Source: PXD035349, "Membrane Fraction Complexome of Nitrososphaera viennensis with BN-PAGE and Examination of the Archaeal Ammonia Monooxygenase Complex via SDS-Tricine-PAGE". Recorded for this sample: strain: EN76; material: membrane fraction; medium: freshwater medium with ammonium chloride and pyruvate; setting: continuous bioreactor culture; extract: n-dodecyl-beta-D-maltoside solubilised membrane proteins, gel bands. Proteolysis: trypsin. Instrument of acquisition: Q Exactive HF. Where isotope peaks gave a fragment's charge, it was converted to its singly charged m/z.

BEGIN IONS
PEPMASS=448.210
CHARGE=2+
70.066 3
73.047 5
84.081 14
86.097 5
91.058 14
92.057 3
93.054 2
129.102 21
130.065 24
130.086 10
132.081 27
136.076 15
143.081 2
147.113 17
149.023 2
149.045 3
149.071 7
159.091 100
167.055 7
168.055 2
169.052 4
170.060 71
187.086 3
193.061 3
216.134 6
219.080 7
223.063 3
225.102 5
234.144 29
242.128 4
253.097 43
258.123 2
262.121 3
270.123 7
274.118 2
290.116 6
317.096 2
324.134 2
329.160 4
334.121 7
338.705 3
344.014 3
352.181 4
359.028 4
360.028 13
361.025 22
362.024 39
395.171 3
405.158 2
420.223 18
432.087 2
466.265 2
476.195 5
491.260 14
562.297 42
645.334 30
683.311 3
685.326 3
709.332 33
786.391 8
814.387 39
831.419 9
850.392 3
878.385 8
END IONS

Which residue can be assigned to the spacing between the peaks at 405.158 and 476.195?
The residue mass of alanine (A) is 71.037, which matches the gap of 71.037.

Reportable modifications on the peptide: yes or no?
The answer is yes: oxidation on M2.

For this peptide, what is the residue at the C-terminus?
The residue is lysine (K).

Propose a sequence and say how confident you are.
WM[Oxidation]AAWSK, probability 99%

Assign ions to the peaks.
84.081 immonium K-NH3, 129.102 y1-H2O, 130.086 y1-NH3, 147.113 y1, 159.091 immonium W, 216.134 y2-H2O, 234.144 y2, 270.123 b2-CH4SO, 290.116 internal M[Oxidation]AA, 329.160 internal AAW, 334.121 b2, 405.158 b3, 420.223 y3, 476.195 b4, 491.260 y4, 562.297 y5, 645.334 y6-CH4SO, 709.332 y6

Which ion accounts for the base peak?
m/z 159.091 represents immonium W, namely the immonium ion of tryptophan.